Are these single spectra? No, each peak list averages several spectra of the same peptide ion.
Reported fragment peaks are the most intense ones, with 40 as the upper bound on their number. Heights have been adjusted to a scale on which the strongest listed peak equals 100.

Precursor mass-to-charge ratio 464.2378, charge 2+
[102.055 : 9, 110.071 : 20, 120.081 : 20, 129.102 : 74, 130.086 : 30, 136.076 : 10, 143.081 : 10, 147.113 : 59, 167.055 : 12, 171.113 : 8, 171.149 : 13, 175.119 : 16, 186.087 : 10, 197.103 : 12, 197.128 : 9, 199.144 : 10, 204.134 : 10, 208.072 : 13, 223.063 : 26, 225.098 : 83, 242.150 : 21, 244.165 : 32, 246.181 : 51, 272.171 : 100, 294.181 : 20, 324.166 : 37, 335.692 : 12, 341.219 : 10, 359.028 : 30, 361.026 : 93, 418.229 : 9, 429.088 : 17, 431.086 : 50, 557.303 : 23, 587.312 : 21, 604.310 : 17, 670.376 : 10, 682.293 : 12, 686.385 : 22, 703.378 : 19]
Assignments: [(147.113, "y1"), (246.181, "y2"), (418.229, "y4"), (604.310, "y5"), (703.378, "y6"), (225.098, "b2"), (324.166, "b3"), (682.293, "b6"), (129.102, "y1-H2O"), (130.086, "y1-NH3"), (197.103, "a2"), (110.071, "immonium H")]
Rank 1: SHVWGN[Deamidated]VK, 99%
Molecular formula: C42H62N12O12; Monoisotopic mass: 926.4610 Da; Explained intensity: 40%; Cleavages seen: 5 of 7; Taxon: Escherichia coli; Stretches of unproven order: S1-H2, G5-N6

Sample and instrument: Organism(s): Escherichia coli. MS2 fragmentation method: HCD.